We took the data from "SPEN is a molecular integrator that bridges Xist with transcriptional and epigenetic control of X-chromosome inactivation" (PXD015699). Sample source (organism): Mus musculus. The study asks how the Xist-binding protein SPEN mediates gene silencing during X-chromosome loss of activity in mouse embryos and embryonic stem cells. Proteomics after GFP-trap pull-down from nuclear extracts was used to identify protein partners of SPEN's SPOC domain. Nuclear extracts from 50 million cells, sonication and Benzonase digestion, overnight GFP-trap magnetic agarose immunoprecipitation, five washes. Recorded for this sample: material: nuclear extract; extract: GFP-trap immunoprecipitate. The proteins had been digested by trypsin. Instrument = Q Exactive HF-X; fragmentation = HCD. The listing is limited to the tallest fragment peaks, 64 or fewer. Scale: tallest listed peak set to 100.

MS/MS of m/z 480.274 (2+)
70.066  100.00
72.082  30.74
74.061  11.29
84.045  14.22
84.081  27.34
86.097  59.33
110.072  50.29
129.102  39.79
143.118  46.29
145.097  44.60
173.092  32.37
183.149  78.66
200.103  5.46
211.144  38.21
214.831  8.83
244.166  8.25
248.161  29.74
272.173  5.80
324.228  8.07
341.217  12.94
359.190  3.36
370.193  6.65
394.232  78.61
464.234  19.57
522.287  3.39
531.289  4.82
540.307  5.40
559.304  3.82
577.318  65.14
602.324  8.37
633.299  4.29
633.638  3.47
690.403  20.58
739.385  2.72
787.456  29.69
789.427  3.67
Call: ATPILSETK (confidence 99%)
Modifications: none | Elemental formula: C42H74N10O15 | Calculated mass: 958.5335 Da | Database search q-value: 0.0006 | Protein: DNA mismatch repair protein Msh6 (Msh6, P54276) | Organism: Mus musculus | Measured neutral mass: 958.533 Da | Order taken from the database: A1-T2, S6-E7, T8-K9
Fragment ions:
70.066: Imm-P
74.061: Imm-T
84.045: Imm-E-18
84.081: Imm-K-17
86.097: Imm-L/I
129.102: y(1)-18
145.097: a(2)
173.092: b(2)
183.149: internal PI-28
211.144: internal PI
248.161: y(2)
324.228: internal PIL
359.190: y(3)-18
394.232: y(7)^2
464.234: y(4)
559.304: y(5)-18
577.318: y(5)
690.403: y(6)
787.456: y(7)